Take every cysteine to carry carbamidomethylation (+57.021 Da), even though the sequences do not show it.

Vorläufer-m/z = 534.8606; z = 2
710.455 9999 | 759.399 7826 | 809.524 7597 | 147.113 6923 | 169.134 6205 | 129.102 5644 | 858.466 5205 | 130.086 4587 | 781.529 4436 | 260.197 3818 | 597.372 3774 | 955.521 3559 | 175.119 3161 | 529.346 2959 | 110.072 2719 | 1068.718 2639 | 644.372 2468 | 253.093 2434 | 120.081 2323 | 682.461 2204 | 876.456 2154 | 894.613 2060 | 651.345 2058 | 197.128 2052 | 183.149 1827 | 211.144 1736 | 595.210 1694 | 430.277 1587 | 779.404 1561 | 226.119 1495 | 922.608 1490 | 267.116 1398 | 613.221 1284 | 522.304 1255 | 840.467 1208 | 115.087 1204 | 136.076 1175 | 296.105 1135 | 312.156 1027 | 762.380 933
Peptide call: LRDVLLVLK - probable
Modified residues: none | Error: -0.0 ppm | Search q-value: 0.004 | Measured neutral mass: 1067.707 Da
Explained peaks: 129.102 [y1-H2O], 130.086 [y1-NH3], 147.113 [y1], 260.197 [y2], 597.372 [b5], 682.461 [a6], 710.455 [b6], 781.529 [a7], 809.524 [b7], 894.613 [a8], 922.608 [b8], 1068.718 [parent]

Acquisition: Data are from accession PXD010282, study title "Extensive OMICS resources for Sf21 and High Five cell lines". The study covers Spodoptera frugiperda and Trichoplusia ni. Sample conditions: strain: Sf21; material: cells; extract: tryptic peptides, high pH reversed-phase prefractionated; method: MaxQuant Andromeda peak list, HCD FTMS. Protein cleavage by trypsin. Fragment peaks have been charge-reduced to 1+ wherever their charge could be determined.